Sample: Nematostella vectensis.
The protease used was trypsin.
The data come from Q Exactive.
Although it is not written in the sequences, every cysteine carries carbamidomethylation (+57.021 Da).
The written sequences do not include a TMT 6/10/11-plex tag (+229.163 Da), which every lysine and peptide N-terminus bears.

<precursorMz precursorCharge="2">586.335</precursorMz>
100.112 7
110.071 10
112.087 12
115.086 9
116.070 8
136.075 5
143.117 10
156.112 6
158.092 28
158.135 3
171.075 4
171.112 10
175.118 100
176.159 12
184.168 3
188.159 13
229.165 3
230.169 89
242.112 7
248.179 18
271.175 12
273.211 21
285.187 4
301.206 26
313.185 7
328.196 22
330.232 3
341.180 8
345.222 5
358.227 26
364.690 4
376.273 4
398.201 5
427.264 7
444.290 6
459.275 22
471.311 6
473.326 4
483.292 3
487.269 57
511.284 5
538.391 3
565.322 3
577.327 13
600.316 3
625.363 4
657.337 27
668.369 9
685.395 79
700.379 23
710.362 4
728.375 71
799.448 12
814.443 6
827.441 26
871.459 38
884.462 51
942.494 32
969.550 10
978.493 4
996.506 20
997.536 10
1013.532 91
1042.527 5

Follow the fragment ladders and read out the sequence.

The precursor ion (m/z 586.335, charge 2+) has a neutral mass of 1170.655 Da.

Beginning at water plus a proton (19.018), read the y ions from the C-terminus:
y1 175.118: +156.100 = R
y3 345.222: +170.104 = possibly A + V, or G + L/I
y4 444.290: +99.068 = V
y(n) 685.395: +241.105 = unidentified residues
y(n) 814.443: +129.048 = E
y(n) 871.459: +57.016 = G
From the final y ion to the whole peptide (MH+): 300.20 = A with the terminal +229.16

b ladder, read from the N-terminal end, beginning with a proton (1.007):
b1 301.206: +300.199 = A with the terminal +229.16
b2 358.227: +57.021 = G
b3 487.269: +129.042 = E
b4 600.316: +113.047 = P(+15.99)
b5 657.337: +57.021 = G
b6 728.375: +71.038 = A
b7 827.441: +99.066 = V
b8 884.462: +57.021 = G
The last b ion falls 269.19 short of MH+ minus water, which corresponds to possibly L/I + R

Joining the ladders at b 884.462 and y 175.118: 113.09 = L/I

The peptide assignment is AGEP(+15.99)GAVGLR, for which the calculated mass is 1170.656 Da. The mass differences alone cannot distinguish L from I.

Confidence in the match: fairly high
Fragment ions: 175.118 y1, 230.169 tag ion, 685.395 y7, 728.375 b6, 487.269 b3, 884.462 b8, 871.459 y9, 158.092 y1-NH3, 657.337 b5, 827.441 b7, 358.227 b2, 301.206 b1, 700.379 a6, 459.275 a3, 328.196 y3-NH3, 273.211 a1, 577.327 p-H2O^2+, 112.087 immonium R-NH3, 271.175 y2-NH3, 799.448 a7, 143.117 int. AV-CO, 171.112 int. AV, 668.369 y7-NH3, 341.180 int. P(+15.99)GAV, 242.112 int. P(+15.99)GA, 427.264 y4-NH3, 814.443 y8, 444.290 y4, 511.284 int. P(+15.99)GAVGL, 398.201 int. P(+15.99)GAVG, 345.222 y3, 710.362 b6-H2O, 171.075 int. P(+15.99)G, 600.316 b4, 330.232 a2